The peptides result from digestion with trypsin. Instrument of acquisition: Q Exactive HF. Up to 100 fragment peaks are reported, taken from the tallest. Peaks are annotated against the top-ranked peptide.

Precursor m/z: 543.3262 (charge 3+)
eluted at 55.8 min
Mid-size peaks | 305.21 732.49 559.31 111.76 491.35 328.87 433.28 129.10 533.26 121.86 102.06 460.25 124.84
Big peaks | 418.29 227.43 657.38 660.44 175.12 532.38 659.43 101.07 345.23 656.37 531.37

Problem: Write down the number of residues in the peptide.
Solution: 12 residues in total.

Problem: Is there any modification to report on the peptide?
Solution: Yes (an iTRAQ 8-plex tag on the N-terminus).

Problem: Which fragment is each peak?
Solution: y1 +R (175.12), y3 +VA (345.23), y4 +D (460.25), y5 +V (559.31), y6 +P (656.37), b1 +[+304.2054]-L (418.29), b2 +L (531.37), b3 +Q (659.43), immonium Q (101.07), immonium E (102.06), whole tag (305.21)

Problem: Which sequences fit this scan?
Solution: [+304.2054]-LLQALEPVDVAR
Match probability: 0.99

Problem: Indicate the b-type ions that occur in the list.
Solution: b1, b2 and b3.

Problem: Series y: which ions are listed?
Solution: y1, y3, y4, y5 and y6.

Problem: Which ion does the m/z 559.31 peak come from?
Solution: m/z 559.31 is assigned as y5, that is, the last 5 residues (VDVAR), charge 1+.

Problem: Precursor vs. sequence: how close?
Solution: The calculated m/z comes out at 543.3277, for an error of -2.7 ppm.